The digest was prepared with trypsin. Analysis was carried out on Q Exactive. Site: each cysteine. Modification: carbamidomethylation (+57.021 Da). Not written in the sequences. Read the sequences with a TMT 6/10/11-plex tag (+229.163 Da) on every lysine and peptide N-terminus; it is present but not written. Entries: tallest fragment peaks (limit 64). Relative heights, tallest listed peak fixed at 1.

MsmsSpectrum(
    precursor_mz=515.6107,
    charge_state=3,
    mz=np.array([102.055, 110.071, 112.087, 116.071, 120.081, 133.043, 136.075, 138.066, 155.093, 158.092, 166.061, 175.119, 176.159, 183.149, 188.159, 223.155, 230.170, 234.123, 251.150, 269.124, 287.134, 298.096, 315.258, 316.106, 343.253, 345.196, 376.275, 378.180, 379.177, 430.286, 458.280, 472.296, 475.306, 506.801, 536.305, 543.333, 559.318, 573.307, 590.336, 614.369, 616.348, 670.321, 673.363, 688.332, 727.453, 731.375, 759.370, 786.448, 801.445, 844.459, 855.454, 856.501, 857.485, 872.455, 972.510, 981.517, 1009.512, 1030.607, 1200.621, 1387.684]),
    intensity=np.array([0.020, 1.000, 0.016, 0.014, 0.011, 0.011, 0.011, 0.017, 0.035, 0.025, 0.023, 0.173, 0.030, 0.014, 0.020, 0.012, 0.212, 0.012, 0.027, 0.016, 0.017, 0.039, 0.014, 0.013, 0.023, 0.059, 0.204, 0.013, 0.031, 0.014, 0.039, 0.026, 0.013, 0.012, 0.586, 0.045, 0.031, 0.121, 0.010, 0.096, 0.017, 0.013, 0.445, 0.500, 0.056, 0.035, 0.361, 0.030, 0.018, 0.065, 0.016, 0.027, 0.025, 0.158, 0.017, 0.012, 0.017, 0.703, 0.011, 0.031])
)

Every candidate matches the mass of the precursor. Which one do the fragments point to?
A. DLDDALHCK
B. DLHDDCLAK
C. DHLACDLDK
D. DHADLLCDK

Which one? A, DLDDALHCK. Looking at matched b and y ions, we get 14 for A, 4 for B, 3 for C and 3 for D.

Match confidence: 99%
Assigned peaks:
mz,ion
110.071,imm(H)
133.043,imm(C(cam))
223.155,int. LH-CO
230.170,whole tag
251.150,int. LH
298.096,int. HC
345.196,b(1)
376.275,y(1)
430.286,a(2)
458.280,b(2)
536.305,y(2)
573.307,b(3)
670.321,b(4)-H2O
673.363,y(3)
688.332,b(4)
731.375,a(5)
759.370,b(5)
786.448,y(4)
844.459,a(6)
857.485,y(5)
872.455,b(6)
972.510,y(6)
981.517,a(7)
1009.512,b(7)
1200.621,y(8)